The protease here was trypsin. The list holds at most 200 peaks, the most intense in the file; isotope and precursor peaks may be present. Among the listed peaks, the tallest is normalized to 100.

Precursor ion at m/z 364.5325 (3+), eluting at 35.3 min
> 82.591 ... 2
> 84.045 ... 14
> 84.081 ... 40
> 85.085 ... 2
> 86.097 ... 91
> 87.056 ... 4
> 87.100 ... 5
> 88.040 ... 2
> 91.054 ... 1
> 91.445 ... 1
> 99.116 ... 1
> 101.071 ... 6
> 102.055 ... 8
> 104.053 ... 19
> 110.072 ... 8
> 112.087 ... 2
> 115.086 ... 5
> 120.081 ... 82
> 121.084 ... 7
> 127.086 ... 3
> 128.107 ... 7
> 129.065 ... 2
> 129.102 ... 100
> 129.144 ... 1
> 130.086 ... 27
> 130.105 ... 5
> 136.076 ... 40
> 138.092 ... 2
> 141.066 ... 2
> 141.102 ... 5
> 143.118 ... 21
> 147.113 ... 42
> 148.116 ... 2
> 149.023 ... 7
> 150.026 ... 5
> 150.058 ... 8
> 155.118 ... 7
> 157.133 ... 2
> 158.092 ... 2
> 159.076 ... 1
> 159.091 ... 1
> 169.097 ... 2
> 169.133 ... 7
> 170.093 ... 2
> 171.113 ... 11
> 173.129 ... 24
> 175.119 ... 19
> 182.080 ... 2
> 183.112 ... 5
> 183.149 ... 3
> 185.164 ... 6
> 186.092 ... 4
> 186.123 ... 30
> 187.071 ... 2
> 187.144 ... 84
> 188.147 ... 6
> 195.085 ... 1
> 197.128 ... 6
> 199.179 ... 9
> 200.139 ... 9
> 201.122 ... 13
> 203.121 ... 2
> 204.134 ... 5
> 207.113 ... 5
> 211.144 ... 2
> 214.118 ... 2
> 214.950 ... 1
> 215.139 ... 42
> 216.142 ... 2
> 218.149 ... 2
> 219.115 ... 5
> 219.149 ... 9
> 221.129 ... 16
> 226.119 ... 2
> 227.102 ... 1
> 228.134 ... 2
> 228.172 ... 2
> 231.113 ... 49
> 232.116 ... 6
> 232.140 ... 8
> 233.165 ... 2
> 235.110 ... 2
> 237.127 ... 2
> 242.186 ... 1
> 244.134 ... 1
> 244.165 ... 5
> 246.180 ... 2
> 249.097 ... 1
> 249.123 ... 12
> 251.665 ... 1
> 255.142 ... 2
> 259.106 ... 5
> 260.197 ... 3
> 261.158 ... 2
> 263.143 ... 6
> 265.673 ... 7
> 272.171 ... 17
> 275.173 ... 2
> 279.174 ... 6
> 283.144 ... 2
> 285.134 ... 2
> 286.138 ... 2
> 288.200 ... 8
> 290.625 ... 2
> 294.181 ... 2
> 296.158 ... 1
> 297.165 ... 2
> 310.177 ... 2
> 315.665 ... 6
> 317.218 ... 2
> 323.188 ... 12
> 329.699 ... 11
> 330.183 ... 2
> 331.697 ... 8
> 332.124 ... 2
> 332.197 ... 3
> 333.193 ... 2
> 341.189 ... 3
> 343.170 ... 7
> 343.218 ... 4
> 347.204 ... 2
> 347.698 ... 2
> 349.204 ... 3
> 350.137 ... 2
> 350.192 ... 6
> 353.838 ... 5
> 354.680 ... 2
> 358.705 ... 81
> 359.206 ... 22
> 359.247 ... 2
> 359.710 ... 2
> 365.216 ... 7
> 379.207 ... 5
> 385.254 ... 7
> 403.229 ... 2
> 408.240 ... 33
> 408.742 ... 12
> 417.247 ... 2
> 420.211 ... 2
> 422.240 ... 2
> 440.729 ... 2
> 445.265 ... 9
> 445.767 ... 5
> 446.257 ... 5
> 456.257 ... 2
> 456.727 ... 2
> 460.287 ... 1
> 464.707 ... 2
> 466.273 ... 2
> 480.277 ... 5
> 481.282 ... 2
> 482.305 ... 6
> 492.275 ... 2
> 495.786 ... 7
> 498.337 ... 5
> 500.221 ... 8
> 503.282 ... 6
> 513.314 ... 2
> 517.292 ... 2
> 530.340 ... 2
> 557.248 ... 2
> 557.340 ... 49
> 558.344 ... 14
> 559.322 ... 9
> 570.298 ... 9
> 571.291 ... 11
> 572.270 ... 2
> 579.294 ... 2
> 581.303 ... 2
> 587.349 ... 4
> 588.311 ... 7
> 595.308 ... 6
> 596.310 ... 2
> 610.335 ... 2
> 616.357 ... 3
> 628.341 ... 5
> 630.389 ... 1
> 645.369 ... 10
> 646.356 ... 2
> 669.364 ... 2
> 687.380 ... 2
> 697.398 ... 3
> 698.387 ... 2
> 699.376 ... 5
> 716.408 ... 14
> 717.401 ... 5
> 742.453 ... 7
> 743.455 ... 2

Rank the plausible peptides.
EFVADRLNK
ID confidence: 98%
Alternative assignments: none in contention

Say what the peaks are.
147.11 y1, 261.16 y2, 530.34 y4, 265.67 y4(2+), 645.37 y5, 323.19 y5(2+), 716.41 y6, 358.71 y6(2+), 408.24 y7(2+), 129.10 y1-18, 130.09 y1-17, 513.31 y4-17, 628.34 y5-17, 698.39 y6-18, 699.38 y6-17, 350.19 y6-17(2+), 259.11 b2-18, 102.06 a1, 249.12 a2, 286.14 int(VAD), 343.17 int(ADR), 456.26 int(ADRL), 84.05 Imm-E-18, 84.08 Imm-K-17, 86.10 Imm-L/I, 87.06 Imm-N, 88.04 Imm-D, 112.09 Imm-R-17, 120.08 Imm-F, 85.09 Imm-K-17 iso1, 87.10 Imm-L/I iso1, 121.08 Imm-F iso1, 130.11 y1-18 iso1, 148.12 y1 iso1, 359.21 y6(2+) iso1, 359.71 y6(2+) iso2, 408.74 y7(2+) iso1

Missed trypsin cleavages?
Yes, 1; the enzyme did not cut after R6.